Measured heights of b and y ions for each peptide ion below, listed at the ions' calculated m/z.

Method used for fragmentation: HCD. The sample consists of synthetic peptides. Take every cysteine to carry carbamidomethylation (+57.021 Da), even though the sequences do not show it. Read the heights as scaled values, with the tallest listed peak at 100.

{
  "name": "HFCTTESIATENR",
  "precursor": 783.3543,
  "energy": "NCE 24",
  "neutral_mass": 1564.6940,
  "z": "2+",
  "mass": [175.119,285.135,289.162,445.165,519.252,590.289,703.373,714.825,776.303,790.405,863.335,919.448,976.419,1020.496,1047.456,1121.543,1277.547,1281.574,1428.642],
  "relInt": [4,73,12,7,7,13,7,15,7,15,5,9,7,17,7,21,10,100,31],
  "label": ["y1","b2","y2","b3","y4","y5","y6","y12++","b6","y7","b7","y8","b8","y9","b9","y10","b11","y11","y12"]
}

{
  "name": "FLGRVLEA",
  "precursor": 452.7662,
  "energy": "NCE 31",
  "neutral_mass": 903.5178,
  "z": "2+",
  "mass": [219.098,237.645,261.160,287.179,318.181,332.182,343.721,379.232,408.242,431.250,474.282,573.351,587.351,644.373,686.435,757.457,815.477],
  "relInt": [2,1,5,1,1,1,1,1,1,1,6,10,1,100,14,33,7],
  "label": ["y2","b4++","b2","b5++","b3","y3","b6++","y7++","b7++","y4","b4","b5","y5","y6","b6","y7","b7"]
}

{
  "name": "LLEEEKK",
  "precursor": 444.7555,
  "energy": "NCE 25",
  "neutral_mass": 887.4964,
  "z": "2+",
  "mass": [147.113,227.175,275.208,356.218,388.213,404.250,533.293,614.303,662.336,742.398,775.420],
  "relInt": [88,30,51,3,15,3,15,2,100,3,33],
  "label": ["y1","b2","y2","b3","y6++","y3","y4","b5","y5","b6","y6"]
}